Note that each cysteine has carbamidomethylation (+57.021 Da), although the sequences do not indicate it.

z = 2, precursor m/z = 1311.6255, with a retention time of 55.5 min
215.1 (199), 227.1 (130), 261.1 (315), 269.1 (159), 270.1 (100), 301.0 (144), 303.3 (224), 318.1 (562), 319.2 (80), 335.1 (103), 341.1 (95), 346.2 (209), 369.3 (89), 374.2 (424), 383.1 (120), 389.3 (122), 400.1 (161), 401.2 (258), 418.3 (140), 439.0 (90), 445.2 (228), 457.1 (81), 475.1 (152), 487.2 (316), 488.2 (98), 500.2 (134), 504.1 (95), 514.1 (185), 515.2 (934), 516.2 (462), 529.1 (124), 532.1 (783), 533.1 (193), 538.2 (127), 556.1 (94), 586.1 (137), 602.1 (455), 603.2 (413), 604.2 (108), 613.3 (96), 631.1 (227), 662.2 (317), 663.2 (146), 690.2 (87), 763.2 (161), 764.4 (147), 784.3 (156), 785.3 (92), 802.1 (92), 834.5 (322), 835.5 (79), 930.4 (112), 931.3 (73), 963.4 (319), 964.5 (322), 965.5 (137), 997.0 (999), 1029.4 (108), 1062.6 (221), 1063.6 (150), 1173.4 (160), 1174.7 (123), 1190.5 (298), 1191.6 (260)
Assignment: DVMEGVPEM(ox)LDSIQVEATFPDGVK
Match confidence: confident
Modifications: oxidation on M9 | Formula: C113H180N26O41S2 | Bond coverage: 14 of 23 | Organism: Bacillus subtilis | Observed mass: 2621.236 Da
Explained peaks:
y(18)++: 997.0
y(5): 515.2
b(5): 532.1
a(3): 318.1
y(8): 834.5
y(9): 963.4
y(6): 662.2
y(11): 1190.5
y(11) isotope: 1191.6
y(4)-NH3: 401.2
b(6): 631.1
y(3): 303.3
y(10): 1062.6
b(3): 346.2
b(2): 215.1
b(5) isotope: 533.1
b(5)-H2O: 514.1
y(4)-H2O: 400.1
y(7): 763.2
b(4): 475.1
y(10) isotope: 1063.6
y(6) isotope: 663.2
y(4): 418.3
a(5): 504.1
b(4)-H2O: 457.1
y(8) isotope: 835.5

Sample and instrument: The sample was taken from Bacillus subtilis subsp. subtilis NCIB 3610 = ATCC 6051 = DSM 10. Conditions of this sample: strain: NCIB 3610; material: pellicle biofilm cells; time: 32 h. Proteolytic enzyme: trypsin. Dissociation method: HCD. The fragment scans are low resolution (about ±0.5 m/z).